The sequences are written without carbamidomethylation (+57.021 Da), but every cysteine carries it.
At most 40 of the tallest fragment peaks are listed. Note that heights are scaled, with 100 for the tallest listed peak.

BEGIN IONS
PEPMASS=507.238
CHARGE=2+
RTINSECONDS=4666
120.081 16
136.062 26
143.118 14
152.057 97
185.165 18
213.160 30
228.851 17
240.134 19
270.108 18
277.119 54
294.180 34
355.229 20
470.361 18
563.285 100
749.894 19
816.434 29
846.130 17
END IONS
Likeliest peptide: VAS[+79.9663]LPGDFK (confident, 99%)
PTMs: phosphorylation on S3
Elemental formula: C43H69N10O16P
Theoretical neutral mass: 1012.4631 Da
Explained intensity: 42%
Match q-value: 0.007
Protein: Retinoic acid-induced protein 1 (RAI1, Q7Z5J4)
Residues: 803-811
Matched peaks:
120.08  immonium F
143.12  a2
240.13  b3-H3PO4
270.11  internal PGD
294.18  y2
563.29  y5
816.43  y8-H3PO4

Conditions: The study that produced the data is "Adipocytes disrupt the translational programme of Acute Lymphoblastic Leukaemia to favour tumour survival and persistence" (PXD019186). Sample organism: Homo sapiens. Experimental condition: strain: Nalm-6; material: leukaemia cells isolated from co-culture; health: acute lymphoblastic leukaemia; medium: RPMI 1640 with 10% FBS; extract: phosphopeptides (TiO2 enrichment). Peptides were produced with trypsin as the protease. Recorded on Q Exactive.